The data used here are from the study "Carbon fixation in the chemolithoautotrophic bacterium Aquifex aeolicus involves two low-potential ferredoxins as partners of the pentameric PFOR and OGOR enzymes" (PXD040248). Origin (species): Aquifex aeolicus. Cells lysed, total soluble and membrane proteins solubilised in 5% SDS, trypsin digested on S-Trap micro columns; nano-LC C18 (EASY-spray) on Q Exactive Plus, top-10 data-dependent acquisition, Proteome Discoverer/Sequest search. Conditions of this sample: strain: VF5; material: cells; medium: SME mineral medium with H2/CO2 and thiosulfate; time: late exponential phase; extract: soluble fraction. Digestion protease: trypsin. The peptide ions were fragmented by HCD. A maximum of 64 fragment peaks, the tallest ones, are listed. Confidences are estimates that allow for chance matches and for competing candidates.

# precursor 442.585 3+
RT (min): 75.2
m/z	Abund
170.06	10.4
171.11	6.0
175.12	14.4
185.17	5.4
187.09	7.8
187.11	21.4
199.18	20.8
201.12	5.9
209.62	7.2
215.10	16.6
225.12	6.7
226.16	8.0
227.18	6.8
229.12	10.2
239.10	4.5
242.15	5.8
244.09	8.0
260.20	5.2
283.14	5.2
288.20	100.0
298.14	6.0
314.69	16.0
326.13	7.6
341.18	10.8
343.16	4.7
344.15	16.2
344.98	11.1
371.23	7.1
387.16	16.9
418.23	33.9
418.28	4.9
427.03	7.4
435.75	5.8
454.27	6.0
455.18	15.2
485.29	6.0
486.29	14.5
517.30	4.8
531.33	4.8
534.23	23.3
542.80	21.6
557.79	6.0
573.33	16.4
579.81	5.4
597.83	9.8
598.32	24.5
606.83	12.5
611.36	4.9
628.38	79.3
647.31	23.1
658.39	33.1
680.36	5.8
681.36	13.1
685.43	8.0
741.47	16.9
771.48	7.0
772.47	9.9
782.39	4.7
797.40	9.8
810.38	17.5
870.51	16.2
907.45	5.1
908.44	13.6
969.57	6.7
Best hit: IQDVELPKDIR [very strong, 99%]
Chemical formula: C58H100N16O19 | Organism: Aquifex aeolicus | Neutral mass: 1324.733 Da
Identified fragments:
- y1, 175.12
- y2, 288.20
- y4, 531.33
- y5, 628.38
- y5^2, 314.69
- y6, 741.47
- y7, 870.51
- y7^2, 435.75
- y8, 969.57
- y8^2, 485.29
- y9^2, 542.80
- y10^2, 606.83
- b2, 242.15
- y5-17, 611.36
- y10-18^2, 597.83
- y10-17^2, 598.32
- b2-17, 225.12
- b6-18, 680.36
- DV-28 internal, 187.11
- VE-28 internal, 201.12
- DV internal, 215.10
- PK internal, 226.16
- VE internal, 229.12
- QD internal, 244.09
- DVE-18 internal, 326.13
- PKD internal, 341.18
- QDV internal, 343.16
- DVE internal, 344.15
- LPKD internal, 454.27